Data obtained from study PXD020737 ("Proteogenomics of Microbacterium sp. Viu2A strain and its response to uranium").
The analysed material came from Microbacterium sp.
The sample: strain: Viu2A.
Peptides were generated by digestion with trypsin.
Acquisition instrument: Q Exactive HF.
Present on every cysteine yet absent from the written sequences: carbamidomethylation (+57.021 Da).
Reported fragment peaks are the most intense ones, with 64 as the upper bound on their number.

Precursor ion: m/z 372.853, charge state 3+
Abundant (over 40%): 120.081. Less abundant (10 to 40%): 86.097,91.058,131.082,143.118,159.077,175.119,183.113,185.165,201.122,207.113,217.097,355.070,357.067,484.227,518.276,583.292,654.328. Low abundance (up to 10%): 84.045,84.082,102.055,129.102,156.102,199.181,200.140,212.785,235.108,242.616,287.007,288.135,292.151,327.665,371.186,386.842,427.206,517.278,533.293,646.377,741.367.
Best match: EVFSAVGHDR (confidence 0.99)
Backbone bonds with an ion: 6 of 9 | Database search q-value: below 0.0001 | Neutral mass: 1115.537 Da | Order not fixed by the main ion series: E1-F3, H8-D9
Ions assigned: 175.119 is y(1), 427.206 is y(3), 484.227 is y(4), 242.616 is y(4)^2+, 583.292 is y(5), 292.151 is y(5)^2+, 654.328 is y(6), 327.665 is y(6)^2+, 741.367 is y(7), 371.186 is y(7)^2+, 102.055 is a(1), 201.122 is a(2), 131.082 is internal SA-CO, 159.077 is internal SA, 207.113 is internal FS-CO, 217.097 is internal FS-H2O, 235.108 is internal FS, 84.045 is immonium E-H2O, 120.081 is immonium F